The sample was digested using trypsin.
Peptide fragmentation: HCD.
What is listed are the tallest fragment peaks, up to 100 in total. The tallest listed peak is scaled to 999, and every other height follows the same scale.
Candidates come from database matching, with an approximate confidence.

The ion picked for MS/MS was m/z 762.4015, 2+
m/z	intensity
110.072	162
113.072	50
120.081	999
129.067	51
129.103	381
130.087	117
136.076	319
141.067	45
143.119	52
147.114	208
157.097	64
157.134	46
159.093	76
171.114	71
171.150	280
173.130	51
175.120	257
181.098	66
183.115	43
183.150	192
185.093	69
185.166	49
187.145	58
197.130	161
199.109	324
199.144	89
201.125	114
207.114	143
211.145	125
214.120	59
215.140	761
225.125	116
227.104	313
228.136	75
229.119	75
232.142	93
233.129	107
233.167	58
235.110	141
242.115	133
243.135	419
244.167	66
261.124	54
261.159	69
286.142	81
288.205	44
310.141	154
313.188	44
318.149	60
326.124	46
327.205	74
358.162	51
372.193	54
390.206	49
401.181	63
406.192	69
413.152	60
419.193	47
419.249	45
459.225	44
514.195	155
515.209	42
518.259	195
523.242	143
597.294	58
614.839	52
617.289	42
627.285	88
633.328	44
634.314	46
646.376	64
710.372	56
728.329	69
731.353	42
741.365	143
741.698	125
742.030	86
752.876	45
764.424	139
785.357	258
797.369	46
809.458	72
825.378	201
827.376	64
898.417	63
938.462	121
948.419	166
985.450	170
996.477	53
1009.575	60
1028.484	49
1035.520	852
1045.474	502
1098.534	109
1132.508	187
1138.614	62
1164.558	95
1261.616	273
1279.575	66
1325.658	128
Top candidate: VVGGLLSTYDLSGDK - 90%
Calculated mass: 1522.7879 Da
Mass error: +0.4 ppm
Backbone bonds with an ion: 9 of 14
Matched peaks: {"y(1)+": 147.114, "y(4)+": 406.192, "y(6)+": 634.314, "y(7)+": 797.369, "y(8)+": 898.417, "y(9)+": 985.450, "y(10)+": 1098.534, "y(13)+": 1325.658, "b(2)+": 199.144, "b(4)+": 313.188, "y(1)-H2O+": 129.103, "y(1)-NH3+": 130.087, "y(6)-NH3+": 617.289, "a(2)+": 171.150, "Imm-Y": 136.076}